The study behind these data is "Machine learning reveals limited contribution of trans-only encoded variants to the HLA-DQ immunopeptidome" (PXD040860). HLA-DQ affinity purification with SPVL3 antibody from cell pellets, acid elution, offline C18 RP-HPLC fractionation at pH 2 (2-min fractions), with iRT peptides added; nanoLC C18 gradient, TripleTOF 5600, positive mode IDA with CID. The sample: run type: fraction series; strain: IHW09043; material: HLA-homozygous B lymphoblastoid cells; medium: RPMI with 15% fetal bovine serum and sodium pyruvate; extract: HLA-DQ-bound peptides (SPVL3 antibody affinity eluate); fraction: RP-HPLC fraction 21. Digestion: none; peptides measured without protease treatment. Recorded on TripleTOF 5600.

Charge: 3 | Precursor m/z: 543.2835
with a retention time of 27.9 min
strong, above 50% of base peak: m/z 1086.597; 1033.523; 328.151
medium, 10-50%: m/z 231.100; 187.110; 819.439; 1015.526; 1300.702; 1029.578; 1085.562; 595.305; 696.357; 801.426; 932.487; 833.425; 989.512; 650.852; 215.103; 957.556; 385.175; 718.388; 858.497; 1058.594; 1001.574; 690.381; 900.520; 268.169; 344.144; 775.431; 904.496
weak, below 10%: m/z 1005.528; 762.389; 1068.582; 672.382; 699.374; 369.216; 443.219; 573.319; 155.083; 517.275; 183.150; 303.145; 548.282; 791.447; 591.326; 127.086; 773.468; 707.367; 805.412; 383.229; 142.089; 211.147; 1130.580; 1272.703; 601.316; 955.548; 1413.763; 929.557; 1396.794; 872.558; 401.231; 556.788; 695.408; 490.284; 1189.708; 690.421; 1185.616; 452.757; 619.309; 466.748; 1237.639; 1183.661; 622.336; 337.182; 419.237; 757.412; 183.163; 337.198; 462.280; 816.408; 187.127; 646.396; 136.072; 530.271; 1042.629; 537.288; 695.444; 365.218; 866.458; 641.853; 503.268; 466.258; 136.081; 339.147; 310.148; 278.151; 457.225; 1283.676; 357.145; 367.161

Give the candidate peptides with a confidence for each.
#1 DVEVYRAVTPLGPPD - 0.99

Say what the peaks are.
ion	m/z
int(GP-CO)	127.086
int(GP)	155.083
a2+	187.110
b2+	215.103
y2+	231.100
y3+	328.151
b3+	344.144
int(PLGP)	365.218
y4-H2O+	367.161
int(AVTP)	369.216
y4+	385.175
b4+	443.219
b8++	466.748
y10-NH3++	503.268
b9++	517.275
prec-H2O+++	537.288
int(EVYR)	548.282
b10-H2O++	556.788
y6+	595.305
b11++	622.336
b12-H2O++	641.853
b12++	650.852
b13-H2O++	690.381
y7+	696.357
b13++	699.374
y13++	707.367
b6+	762.389
b7+	833.425
y9+	866.458
a8+	904.496
b8+	932.487
y10-NH3+	1005.528
b9-H2O+	1015.526
b9+	1033.523
b10+	1130.580
y11+	1185.616
a12+	1272.703
b12-NH3+	1283.676
b12+	1300.702
y13+	1413.763

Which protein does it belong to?
HLA class II histocompatibility antigen, DQ beta 1 chain (HLA-DQB1, P01920), residues 75 to 89.

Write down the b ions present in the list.
b2, b3, b4, b6, b7, b8, b9, b10, b11, b12 and b13.

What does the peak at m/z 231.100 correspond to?
Assignment for m/z 231.100: y2+, i.e. the last 2 residues (PD), charge 1+.